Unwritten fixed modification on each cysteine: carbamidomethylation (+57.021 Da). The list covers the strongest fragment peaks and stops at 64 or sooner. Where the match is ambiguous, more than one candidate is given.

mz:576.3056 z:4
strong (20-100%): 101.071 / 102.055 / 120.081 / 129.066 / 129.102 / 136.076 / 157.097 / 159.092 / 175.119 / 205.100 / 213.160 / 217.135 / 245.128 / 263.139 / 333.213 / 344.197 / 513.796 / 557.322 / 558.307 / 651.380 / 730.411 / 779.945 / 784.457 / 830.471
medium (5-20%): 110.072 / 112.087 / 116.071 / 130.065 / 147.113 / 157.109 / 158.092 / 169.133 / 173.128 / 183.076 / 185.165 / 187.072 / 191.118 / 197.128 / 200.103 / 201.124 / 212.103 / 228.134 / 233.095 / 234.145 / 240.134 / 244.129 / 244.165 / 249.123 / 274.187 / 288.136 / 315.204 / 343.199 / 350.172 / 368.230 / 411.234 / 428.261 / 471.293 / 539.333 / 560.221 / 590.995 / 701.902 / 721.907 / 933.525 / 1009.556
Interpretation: AGEWAQTVGTFKPAYRPVPAR
Certainty: 90%
Close rivals: n/a
Mods: none
Formula: C106H160N30O28
Backbone bonds with an ion: 9 of 20
Observed mass: 2301.193 Da
Order not shown by the fragments: A1-G2, E3-Q6, F11-K12, P13-R16, P17-A20
Peak annotations:
y13++	730.411
y1	175.119
immonium W	159.092
immonium F	120.081
y15++	830.471
y14++	779.945
y9++	513.796
immonium E	102.055
b2	129.066
immonium Y	136.076
y11++	651.380
a2	101.071
y12++	701.902
y9-NH3	1009.556
immonium R-NH3	112.087
y5	539.333
y1-H2O	157.109
y1-NH3	158.092

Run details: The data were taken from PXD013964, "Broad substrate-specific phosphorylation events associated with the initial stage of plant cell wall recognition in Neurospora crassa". Origin (species): Neurospora crassa. Recorded for this sample: strain: FGSC 2489; genotype: wild type; medium: Vogel's salts, pre-grown on 2% sucrose; treatment: glucomannodextrins; dose: 2 mM; time: 2 minute. The protein sample was treated with trypsin for digestion. Tandem mass spectra were obtained on Q Exactive.